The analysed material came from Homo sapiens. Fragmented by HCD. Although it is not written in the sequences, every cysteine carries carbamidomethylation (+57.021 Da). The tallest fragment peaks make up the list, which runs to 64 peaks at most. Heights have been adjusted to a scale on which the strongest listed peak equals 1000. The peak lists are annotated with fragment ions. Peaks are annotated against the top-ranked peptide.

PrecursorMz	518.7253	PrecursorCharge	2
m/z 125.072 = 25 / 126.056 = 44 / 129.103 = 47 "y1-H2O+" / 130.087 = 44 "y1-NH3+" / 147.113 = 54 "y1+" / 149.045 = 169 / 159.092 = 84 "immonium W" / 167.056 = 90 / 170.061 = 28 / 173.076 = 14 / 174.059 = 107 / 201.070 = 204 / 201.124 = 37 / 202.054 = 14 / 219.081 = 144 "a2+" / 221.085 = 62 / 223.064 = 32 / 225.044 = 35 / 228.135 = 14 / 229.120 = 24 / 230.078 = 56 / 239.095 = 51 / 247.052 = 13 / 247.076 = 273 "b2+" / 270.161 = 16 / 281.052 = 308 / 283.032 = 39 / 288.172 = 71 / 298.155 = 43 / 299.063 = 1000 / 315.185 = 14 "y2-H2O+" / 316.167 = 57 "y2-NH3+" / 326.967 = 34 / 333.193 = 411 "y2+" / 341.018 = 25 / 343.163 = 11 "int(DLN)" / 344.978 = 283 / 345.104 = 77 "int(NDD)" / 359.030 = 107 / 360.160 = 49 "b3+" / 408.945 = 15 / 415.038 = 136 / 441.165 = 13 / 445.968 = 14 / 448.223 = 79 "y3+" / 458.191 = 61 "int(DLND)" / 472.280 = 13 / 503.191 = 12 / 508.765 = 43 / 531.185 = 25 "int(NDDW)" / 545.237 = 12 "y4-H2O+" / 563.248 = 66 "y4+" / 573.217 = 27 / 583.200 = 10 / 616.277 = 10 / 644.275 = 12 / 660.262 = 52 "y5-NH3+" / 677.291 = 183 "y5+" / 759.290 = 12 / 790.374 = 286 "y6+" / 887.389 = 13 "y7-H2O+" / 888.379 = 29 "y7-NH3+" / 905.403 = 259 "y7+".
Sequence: MDLNDDWK (confident, 99%)
PTMs: none | Calculated mass: 1035.4331 Da | Precursor error: +2.8 ppm | Bond coverage: 7 of 7 | Taxon: Homo sapiens | Neutral mass: 1035.436 Da